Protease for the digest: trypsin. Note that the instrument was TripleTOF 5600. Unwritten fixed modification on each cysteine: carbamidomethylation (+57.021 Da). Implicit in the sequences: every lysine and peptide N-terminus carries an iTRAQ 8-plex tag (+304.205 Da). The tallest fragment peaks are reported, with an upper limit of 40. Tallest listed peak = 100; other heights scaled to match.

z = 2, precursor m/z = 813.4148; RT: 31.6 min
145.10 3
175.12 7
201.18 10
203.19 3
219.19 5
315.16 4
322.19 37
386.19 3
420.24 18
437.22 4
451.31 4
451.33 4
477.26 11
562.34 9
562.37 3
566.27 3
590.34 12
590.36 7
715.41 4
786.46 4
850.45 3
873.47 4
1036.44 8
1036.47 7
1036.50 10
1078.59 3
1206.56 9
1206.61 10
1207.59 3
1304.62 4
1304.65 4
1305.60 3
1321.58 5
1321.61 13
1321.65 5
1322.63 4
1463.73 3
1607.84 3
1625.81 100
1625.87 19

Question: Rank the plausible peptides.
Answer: DGLPLMEEDFR
Probability correct: 0.99

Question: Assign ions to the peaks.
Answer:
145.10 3 ?
175.12 7 y1
201.18 10 ?
203.19 3 ?
219.19 5 ?
315.16 4 ?
322.19 37 y2
386.19 3 ?
420.24 18 b1
437.22 4 y3
451.31 4 ?
451.33 4 ?
477.26 11 b2
562.34 9 a3
562.37 3 ?
566.27 3 y4
590.34 12 b3
590.36 7 ?
715.41 4 ?
786.46 4 ?
850.45 3 ?
873.47 4 ?
1036.44 8 ?
1036.47 7 y8
1036.50 10 ?
1078.59 3 ?
1206.56 9 y10
1206.61 10 ?
1207.59 3 ?
1304.62 4 b9
1304.65 4 ?
1305.60 3 ?
1321.58 5 ?
1321.61 13 ?
1321.65 5 ?
1322.63 4 ?
1463.73 3 ?
1607.84 3 ?
1625.81 100 p
1625.87 19 ?

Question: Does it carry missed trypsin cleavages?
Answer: None were missed.